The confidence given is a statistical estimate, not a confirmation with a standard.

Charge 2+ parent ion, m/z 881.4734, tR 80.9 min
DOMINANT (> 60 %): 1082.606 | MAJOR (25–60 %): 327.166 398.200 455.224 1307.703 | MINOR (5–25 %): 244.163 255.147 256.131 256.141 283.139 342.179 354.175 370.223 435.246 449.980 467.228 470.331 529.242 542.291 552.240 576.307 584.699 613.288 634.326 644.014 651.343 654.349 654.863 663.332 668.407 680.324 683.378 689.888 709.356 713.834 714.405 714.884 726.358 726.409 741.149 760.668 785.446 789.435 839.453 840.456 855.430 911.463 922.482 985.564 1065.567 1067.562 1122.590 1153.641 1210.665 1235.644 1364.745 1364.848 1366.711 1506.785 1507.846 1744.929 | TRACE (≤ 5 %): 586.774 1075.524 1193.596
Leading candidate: (+42.01)-AAAAAGPGAPLSADELLPK
Confidence: 99%
Molecular formula: C78H128N20O26
Theoretical neutral mass: 1760.9309 Da
Bonds covered: 13 of 18
Protein match: Mitochondrial import receptor subunit TOM22 homolog (TOMM22, A6QPI6)
Taxon: Bos taurus
Neutral mass: 1760.932 Da
Explained peaks: 244.163 is y2, 256.131 is b3, 283.139 is int. AGPG, 327.166 is b4, 398.200 is b5, 455.224 is b6, 470.331 is y4, 680.324 is b9, 714.405 is y6, 785.446 is y7, 789.435 is y17++, 855.430 is y8-NH3, 985.564 is y9, 1065.567 is y10-NH3, 1082.606 is y10, 1153.641 is y11, 1210.665 is y12, 1307.703 is y13, 1364.745 is y14

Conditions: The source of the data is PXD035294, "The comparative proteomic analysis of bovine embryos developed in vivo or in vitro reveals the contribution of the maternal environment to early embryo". The sample under study is from Bos taurus. Sample conditions: material: pool of 4 embryos; time: 8-12 cell stage. Digestion enzyme: trypsin. Data acquired on timsTOF.